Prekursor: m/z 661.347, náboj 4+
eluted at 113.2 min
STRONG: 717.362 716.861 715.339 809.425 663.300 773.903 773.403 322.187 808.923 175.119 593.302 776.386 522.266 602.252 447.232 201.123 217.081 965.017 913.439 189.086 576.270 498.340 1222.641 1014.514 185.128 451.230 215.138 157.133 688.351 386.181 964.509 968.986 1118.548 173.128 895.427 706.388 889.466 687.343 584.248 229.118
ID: SEFTHIPTIALGTRPDAEIAAEFR
Confidence: 99%
Molecular formula: C118H184N32O37; Intensity explained: 80%; Protein: 2-oxoglutarate-dependent ethylene/succinate-forming enzyme (SPO2669, Q5LQ27); Residues: 2-25; Taxon: Ruegeria pomeroyi; Precursor neutral mass: 2641.359 Da
Ion assignments:
175.12 → y1
322.19 → y2
451.23 → y3
522.27 → y4
593.30 → y5
706.39 → y6
1118.55 → y10
688.35 → y12++
716.86 → y13++
773.40 → y14++
808.92 → y15++
964.51 → y18++
809.43 → y22+++
217.08 → b2
602.25 → b5
715.34 → b6
913.44 → b8
968.99 → b18++
576.27 → y5-NH3
584.25 → b5-H2O
895.43 → b8-H2O
189.09 → a2
687.34 → a6
157.13 → internal-IA-CO
185.13 → internal-IA
215.14 → internal-TI
386.18 → internal-FTH
717.36 → y13++ 13C
773.90 → y14++ 13C
965.02 → y18++ 13C

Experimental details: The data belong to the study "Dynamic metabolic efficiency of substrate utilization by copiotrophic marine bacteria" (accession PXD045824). The study's record names Alteromonas macleodii and Ruegeria pomeroyi DSS-3. The peptides come from proteins digested with trypsin. These spectra were measured on Orbitrap Fusion.